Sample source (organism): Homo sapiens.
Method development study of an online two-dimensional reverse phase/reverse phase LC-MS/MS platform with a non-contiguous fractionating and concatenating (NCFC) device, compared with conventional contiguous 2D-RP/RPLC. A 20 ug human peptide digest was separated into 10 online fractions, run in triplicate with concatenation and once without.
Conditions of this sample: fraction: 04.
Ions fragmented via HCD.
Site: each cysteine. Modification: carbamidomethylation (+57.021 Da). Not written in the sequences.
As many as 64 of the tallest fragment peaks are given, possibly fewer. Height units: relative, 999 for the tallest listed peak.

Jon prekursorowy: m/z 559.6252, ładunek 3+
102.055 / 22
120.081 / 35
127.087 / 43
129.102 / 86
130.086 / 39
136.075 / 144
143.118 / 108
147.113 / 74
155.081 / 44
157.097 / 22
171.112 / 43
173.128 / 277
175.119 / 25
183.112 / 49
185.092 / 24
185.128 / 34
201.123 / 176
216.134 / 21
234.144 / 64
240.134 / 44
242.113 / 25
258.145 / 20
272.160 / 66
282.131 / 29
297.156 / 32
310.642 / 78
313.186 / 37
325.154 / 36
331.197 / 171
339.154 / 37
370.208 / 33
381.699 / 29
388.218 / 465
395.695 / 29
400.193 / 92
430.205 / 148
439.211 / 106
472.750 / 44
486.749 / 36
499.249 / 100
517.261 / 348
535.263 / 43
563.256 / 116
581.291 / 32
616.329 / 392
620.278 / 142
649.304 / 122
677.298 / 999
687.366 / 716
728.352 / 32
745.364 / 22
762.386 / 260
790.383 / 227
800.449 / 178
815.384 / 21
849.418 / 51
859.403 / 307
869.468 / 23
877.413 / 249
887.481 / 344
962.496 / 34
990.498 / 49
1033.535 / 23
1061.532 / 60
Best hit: RDAGYGGISLAVEGPSK (confidence 99%)
Mods: none | Elemental formula: C72H117N21O25 | Calculated monoisotopic mass: 1675.8529 Da | Explained intensity: 96% | From protein: Filamin-B (FLNB, O75369) | Location: 2028-2044 | Species: Homo sapiens | Neutral mass: 1675.854 Da | Order not shown by the fragments: R1-G4
Annotated peaks: immonium E 102.055; int. GP-CO 127.087; y1-H2O 129.102; y1-NH3 130.086; immonium Y 136.075; int. GI-CO 143.118; y1 147.113; int. GP 155.081; y3-H2O++ 157.097; int. GI 171.112; int. IS-CO 173.128; int. IS-H2O 183.112; int. PS 185.092; int. LA 185.128; int. IS 201.123; y2-H2O 216.134; y2 234.144; int. GIS-H2O 240.134; int. GPS 242.113; int. GIS 258.145; int. SLA 272.160; b5++ 282.131; b6++ 310.642; y3-H2O 313.186; y3 331.197; b7++ 339.154; y4-H2O 370.208; y4 388.218; b8++ 395.695; b4 400.193; b9-H2O++ 430.205; b9++ 439.211; b10-H2O++ 486.749; y5-H2O 499.249; y5 517.261; a5 535.263; b5 563.256; y6 616.329; b6 620.278; a7 649.304; b7 677.298; y7 687.366; a8 762.386; b8 790.383; y8 800.449; a9 849.418; b9-H2O 859.403; y9-H2O 869.468; b9 877.413; y9 887.481; a10 962.496; b10 990.498; a11 1033.535; b11 1061.532